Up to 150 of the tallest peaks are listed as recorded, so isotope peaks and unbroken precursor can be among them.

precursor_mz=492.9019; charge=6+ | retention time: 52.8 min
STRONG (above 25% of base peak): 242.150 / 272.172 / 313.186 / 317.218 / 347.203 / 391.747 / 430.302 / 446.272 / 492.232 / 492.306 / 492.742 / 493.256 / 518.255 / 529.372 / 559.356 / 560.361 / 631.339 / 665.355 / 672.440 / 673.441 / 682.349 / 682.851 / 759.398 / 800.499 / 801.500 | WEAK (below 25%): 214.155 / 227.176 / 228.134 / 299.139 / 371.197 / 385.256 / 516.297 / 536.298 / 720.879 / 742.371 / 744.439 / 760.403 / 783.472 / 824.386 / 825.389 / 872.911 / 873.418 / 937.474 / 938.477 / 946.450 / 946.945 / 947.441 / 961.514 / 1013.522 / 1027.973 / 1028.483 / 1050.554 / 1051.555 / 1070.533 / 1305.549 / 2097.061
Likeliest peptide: QIYYSDKYFDEHYEYRHVMLPR (confidence 0.90)
PTMs: none
Calculated mass: 2951.3701 Da
Mass error: -0.8 ppm
Bonds covered: 9 of 21
Protein match: Cyclin-dependent kinases regulatory subunit 2 (Cks2, P56390)
Location: 5-26
Species: Mus musculus
Precursor neutral mass: 2951.368 Da
Residues the ladder does not order: Q1-I2, Y3-K7, D10-H12, Y13-E14, Y15-V18, P21-R22
Identified fragments: y2 (272.17) | y3 (385.26) | y4 (516.30) | y8²⁺ (536.30) | y10²⁺ (682.35) | y13²⁺ (872.91) | y14²⁺ (946.45) | y15²⁺ (1027.97) | b2 (242.15) | y11-NH3²⁺ (742.37) | a2 (214.16) | y10²⁺ isotope (682.85) | y13²⁺ isotope (873.42) | y14²⁺ isotope (946.95) | y14²⁺ 2nd isotope (947.44) | y15²⁺ isotope (1028.48)
Likely co-fragmented peptide: ALQLIVTAR (2+, m/z 492.81): b3 (313.19) | y3 (347.20) | y4 (446.27) | y5 (559.36) | y6 (672.44) | y7 (800.50)

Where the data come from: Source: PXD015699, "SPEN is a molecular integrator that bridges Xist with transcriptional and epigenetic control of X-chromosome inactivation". Sample origin: Mus musculus. Sample conditions: material: nuclear extract; extract: GFP-trap immunoprecipitate. The digesting enzyme was trypsin. The mass spectrometer used was Q Exactive HF-X, with HCD as the fragmentation method.